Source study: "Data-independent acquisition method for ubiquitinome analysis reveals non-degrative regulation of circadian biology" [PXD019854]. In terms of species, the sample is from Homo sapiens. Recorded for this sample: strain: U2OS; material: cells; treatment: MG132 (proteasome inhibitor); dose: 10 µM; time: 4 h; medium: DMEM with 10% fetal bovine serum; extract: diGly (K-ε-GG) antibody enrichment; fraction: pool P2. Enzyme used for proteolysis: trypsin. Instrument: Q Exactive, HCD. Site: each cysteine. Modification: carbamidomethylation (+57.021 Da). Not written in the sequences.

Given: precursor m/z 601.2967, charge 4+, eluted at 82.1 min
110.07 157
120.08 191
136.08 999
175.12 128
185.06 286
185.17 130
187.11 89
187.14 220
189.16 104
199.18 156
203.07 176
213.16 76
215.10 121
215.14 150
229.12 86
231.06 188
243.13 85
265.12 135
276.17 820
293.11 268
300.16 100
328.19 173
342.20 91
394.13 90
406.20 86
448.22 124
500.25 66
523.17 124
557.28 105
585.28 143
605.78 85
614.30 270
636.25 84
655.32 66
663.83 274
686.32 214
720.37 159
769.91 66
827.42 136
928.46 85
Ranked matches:
- DDYELIDVLVNNAK[GG]THGDTR (99%)
Mass error: +2.8 ppm
Share of listed intensity explained: 85%
Cleavages seen: 17 of 19
Protein: Superkiller complex protein 3 (SKIC3, Q6PGP7)
Residues whose order the peaks leave open: G17-D18
Marked peaks: 136.08 is imm Y, 276.17 is y2, 663.83 is y11²⁺, 614.30 is y10²⁺, 293.11 is int(YE), 686.32 is y6, 231.06 is b2, 203.07 is a2, 328.19 is int(IDV), 720.37 is y12²⁺, 110.07 is imm H, 215.14 is int(EL-CO), 585.28 is y5, 827.42 is y14²⁺, 265.12 is int(YE-CO), 185.17 is int(VL-CO), 175.12 is y1, 523.17 is b4, 448.22 is y4, 215.10 is int(DV), 557.28 is y9²⁺, 342.20 is int(LID), 394.13 is b3, 187.11 is int(DV-CO), 229.12 is int(ID), 406.20 is int(YEL), 243.13 is int(EL), 605.78 is y10-NH3²⁺, 928.46 is y7, 636.25 is b5, 213.16 is int(VL), 500.25 is y8²⁺, 769.91 is y13²⁺, 655.32 is y11-NH3²⁺